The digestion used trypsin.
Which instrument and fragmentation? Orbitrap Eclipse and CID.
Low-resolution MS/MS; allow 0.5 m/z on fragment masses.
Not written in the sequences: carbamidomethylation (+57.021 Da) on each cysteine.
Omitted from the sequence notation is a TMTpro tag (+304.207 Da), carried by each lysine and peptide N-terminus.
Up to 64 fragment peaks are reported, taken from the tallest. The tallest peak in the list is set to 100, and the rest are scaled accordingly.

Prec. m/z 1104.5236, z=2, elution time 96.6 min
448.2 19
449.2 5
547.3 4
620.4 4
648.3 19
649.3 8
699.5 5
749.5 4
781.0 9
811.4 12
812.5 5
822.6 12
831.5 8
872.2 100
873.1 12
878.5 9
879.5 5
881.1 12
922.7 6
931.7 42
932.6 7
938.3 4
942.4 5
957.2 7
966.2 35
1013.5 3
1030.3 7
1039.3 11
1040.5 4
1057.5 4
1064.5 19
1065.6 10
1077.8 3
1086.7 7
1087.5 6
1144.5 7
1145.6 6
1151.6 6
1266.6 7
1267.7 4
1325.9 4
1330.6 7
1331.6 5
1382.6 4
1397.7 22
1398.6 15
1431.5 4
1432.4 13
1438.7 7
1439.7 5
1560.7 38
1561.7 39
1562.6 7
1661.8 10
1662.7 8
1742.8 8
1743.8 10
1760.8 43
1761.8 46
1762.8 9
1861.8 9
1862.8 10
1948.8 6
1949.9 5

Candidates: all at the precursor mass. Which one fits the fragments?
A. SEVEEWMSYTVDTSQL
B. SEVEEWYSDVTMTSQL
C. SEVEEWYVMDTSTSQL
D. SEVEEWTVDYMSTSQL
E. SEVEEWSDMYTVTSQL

E; SEVEEWSDMYTVTSQL. Matched b and y ions by option: 11 for A, 10 for B, 10 for C, 10 for D and 20 for E.

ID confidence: 99%
Explained peaks: y(4)+ = 448.2 | y(4)+ isotope = 449.2 | y(5)+ = 547.3 | b(3)+ = 620.4 | y(6)+ = 648.3 | y(6)+ isotope = 649.3 | b(4)+ = 749.5 | y(7)+ = 811.4 | y(7)+ isotope = 812.5 | b(5)+ = 878.5 | b(5)+ isotope = 879.5 | y(8)+ = 942.4 | y(9)+ = 1057.5 | b(6)+ = 1064.5 | b(6)+ isotope = 1065.6 | y(10)+ = 1144.5 | y(10)+ isotope = 1145.6 | b(7)+ = 1151.6 | b(8)+ = 1266.6 | b(8)+ isotope = 1267.7 | y(11)+ = 1330.6 | y(11)+ isotope = 1331.6 | b(9)+ = 1397.7 | b(9)+ isotope = 1398.6 | b(10)+ = 1560.7 | b(10)+ isotope = 1561.7 | b(11)+ = 1661.8 | b(11)+ isotope = 1662.7 | b(12)-H2O+ = 1742.8 | b(12)-NH3+ = 1743.8 | b(12)+ = 1760.8 | b(12)+ isotope = 1761.8 | b(13)+ = 1861.8 | b(13)+ isotope = 1862.8 | b(14)+ = 1948.8 | b(14)+ isotope = 1949.9